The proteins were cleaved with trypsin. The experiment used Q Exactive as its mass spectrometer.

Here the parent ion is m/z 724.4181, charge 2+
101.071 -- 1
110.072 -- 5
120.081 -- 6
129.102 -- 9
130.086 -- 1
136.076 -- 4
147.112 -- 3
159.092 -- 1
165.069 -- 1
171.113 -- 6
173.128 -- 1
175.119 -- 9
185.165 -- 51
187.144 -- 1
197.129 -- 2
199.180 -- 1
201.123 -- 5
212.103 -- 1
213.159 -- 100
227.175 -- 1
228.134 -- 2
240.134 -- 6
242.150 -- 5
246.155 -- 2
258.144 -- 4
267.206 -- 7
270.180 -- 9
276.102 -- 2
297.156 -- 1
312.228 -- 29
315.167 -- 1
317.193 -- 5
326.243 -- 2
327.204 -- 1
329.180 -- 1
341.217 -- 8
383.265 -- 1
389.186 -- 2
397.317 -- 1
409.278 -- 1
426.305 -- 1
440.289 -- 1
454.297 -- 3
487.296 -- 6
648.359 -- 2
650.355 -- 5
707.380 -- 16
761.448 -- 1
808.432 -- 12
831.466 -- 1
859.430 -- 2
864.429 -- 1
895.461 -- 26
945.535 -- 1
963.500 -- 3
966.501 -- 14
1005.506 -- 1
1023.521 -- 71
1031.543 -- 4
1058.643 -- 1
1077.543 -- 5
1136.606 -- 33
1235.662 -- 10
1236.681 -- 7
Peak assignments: {"175.12": "y1", "246.16": "y2", "317.19": "y3", "487.30": "y5", "650.36": "y6", "707.38": "y7", "808.43": "y8", "895.46": "y9", "966.50": "y10", "1023.52": "y11", "1136.61": "y12", "1235.66": "y13", "213.16": "b2", "312.23": "b3", "1005.51": "y11-H2O", "185.17": "a2", "171.11": "int LG", "242.15": "int LGA", "270.18": "int VLG", "326.24": "int LVL", "329.18": "int LGAS", "341.22": "int VLGA", "383.27": "int LVLG", "136.08": "Imm-Y"}
Shortlist:
1) VLVLGASTGYGLAAR - 99%
Mods: none
Molecular formula: C65H110N18O19
Matched intensity: 80%
Backbone bonds with an ion: 12 of 14
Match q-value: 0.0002
Precursor neutral mass: 1446.822 Da
Residues whose order the peaks leave open: V1-L2, G11-L12